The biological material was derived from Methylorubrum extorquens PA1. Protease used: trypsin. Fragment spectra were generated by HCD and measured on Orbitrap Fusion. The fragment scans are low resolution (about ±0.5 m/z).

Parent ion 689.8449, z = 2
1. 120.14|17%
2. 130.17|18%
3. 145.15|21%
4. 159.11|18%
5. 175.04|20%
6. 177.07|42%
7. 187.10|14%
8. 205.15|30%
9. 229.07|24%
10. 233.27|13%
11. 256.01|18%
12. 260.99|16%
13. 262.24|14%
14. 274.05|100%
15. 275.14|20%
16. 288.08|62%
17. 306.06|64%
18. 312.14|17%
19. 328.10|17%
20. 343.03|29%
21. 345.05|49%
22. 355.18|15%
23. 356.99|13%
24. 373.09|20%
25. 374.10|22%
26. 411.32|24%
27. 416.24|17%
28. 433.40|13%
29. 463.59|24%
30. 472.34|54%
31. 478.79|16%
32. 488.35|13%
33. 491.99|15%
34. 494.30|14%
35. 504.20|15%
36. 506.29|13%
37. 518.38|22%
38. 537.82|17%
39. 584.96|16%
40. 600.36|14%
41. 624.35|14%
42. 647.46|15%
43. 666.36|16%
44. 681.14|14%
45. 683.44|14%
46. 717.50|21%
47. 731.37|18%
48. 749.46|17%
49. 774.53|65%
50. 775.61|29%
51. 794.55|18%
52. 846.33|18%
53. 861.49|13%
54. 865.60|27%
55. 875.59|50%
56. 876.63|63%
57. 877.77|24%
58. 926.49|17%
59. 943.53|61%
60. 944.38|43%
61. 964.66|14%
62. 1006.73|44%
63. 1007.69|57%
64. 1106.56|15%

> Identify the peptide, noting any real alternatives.
SGEVMTGAQMVIR
Match confidence: near certain

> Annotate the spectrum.
518.38 is y4 | 717.50 is y6 | 774.53 is y7 | 875.59 is y8 | 1006.73 is y9 | 145.15 is b2 | 274.05 is b3 | 504.20 is b5 | 861.49 is b9 | 355.18 is b4-H2O | 681.14 is parent-H2O^2 | 775.61 is y7 13C

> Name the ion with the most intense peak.
m/z 274.05 corresponds to b3, i.e. the first 3 residues (SGE), charge 1+.

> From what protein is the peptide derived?
Acetolactate synthase (ilvI, A0A2N9AI85), residues 6 to 18; number of other genes with the same peptide: 2.